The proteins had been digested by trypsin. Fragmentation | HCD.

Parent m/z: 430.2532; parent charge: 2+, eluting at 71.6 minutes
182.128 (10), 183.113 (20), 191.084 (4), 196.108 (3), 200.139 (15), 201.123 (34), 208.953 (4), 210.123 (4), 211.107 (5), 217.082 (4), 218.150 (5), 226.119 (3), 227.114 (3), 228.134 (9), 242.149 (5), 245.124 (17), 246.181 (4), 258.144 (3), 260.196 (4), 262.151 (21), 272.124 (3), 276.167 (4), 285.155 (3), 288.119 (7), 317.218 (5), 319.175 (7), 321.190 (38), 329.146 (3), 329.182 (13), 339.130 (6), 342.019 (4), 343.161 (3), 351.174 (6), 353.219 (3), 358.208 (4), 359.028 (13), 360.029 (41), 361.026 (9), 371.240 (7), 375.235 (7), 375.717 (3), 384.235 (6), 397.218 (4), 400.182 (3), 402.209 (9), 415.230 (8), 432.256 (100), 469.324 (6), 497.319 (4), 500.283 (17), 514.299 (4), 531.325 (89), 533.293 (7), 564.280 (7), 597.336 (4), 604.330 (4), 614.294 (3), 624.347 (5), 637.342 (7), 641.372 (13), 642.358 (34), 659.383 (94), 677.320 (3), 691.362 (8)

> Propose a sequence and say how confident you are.
SLQVGLSR, probability 99%

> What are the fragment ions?
432.256 = y(4), 659.383 = y(6), 531.325 = y(5), 321.190 = y(6)-H2O 2+, 201.123 = b(2), 642.358 = y(6)-NH3, 262.151 = y(2), 183.113 = b(2)-H2O, 245.124 = y(2)-NH3, 200.139 = internal QV-CO, 329.182 = b(3), 641.372 = y(6)-H2O, 228.134 = internal QV, 415.230 = y(4)-NH3, 375.235 = y(3), 242.149 = internal LQ, 514.299 = y(5)-NH3, 358.208 = y(3)-NH3, 258.144 = internal GLS, 285.155 = internal QVG

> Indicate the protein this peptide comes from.
DUF3570 domain-containing protein (CT1073, Q8KDH7), residues 391 to 398.

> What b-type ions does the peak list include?
b2 and b3.

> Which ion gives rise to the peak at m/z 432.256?
m/z 432.256, ion y(4), the last 4 residues (GLSR), charge 1+.

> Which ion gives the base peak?
The ion y(4) gives the peak at m/z 432.256; it corresponds to the last 4 residues (GLSR), charge 1+.